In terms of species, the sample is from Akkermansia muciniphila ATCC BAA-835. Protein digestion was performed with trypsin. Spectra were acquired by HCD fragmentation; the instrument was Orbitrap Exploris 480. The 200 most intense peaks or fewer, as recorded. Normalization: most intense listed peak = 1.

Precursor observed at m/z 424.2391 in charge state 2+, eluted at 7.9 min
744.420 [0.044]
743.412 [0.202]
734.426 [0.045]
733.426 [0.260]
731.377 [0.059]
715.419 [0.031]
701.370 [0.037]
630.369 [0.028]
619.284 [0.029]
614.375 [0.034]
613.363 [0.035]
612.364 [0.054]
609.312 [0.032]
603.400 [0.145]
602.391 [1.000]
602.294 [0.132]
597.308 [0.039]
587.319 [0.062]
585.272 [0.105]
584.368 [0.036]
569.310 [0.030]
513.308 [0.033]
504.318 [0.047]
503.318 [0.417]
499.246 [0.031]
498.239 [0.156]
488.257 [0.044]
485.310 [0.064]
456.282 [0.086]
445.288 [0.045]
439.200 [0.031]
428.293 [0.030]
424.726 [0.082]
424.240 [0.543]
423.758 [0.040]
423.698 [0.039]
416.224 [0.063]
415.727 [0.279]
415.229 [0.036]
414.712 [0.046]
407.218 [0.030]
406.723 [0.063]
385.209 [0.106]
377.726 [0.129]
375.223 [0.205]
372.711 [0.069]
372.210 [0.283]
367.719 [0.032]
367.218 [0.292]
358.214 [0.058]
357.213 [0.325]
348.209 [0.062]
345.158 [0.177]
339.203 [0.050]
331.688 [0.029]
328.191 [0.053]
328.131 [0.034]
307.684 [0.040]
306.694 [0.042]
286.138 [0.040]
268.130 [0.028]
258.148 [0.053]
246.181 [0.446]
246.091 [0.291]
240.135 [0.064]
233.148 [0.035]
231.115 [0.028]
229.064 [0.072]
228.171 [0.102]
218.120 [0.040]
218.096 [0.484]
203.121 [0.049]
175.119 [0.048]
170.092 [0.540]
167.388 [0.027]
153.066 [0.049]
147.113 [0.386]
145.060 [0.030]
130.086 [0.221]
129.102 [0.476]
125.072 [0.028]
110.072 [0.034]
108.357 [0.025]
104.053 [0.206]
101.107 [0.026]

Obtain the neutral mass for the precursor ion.
Multiplying (m/z − 1.00728) by 2 gives a neutral mass of 846.464 Da.

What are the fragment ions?
y1 at 147.11; y2 at 246.18; y3 at 375.22; y4 at 503.32; y5 at 602.39; y6 at 733.43; y6^2+ at 367.22; b2 at 246.09; b3 at 345.16; b5 at 602.29; b6 at 701.37; y1-H2O at 129.10; y1-NH3 at 130.09; y2-H2O at 228.17; y3-H2O at 357.21; y4-H2O at 485.31; y6-H2O at 715.42; b2-NH3 at 229.06; b3-NH3 at 328.13; b5-NH3 at 585.27; a2 at 218.10; precursor-H2O^2+ at 415.23; precursor-NH3^2+ at 415.73; precursor^2+ at 424.24; internal-MV-CO at 203.12; internal-MV at 231.12; internal-VKEV at 456.28; internal-MVKE at 488.26; imm K at 101.11; imm M at 104.05; y3-H2O isotope at 358.21; y6^2+ isotope at 367.72; precursor-NH3^2+ isotope at 416.22; y4 isotope at 504.32; y5 isotope at 603.40; y6 isotope at 734.43

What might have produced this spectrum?
1. NMVKEVK (99%)

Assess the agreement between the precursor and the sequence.
We calculate m/z 424.2389, so the error is +0.4 ppm.

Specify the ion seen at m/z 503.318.
The signal at m/z 503.318 corresponds to y4, namely the last 4 residues (KEVK), charge 1+.

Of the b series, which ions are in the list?
b2, b3, b5 and b6.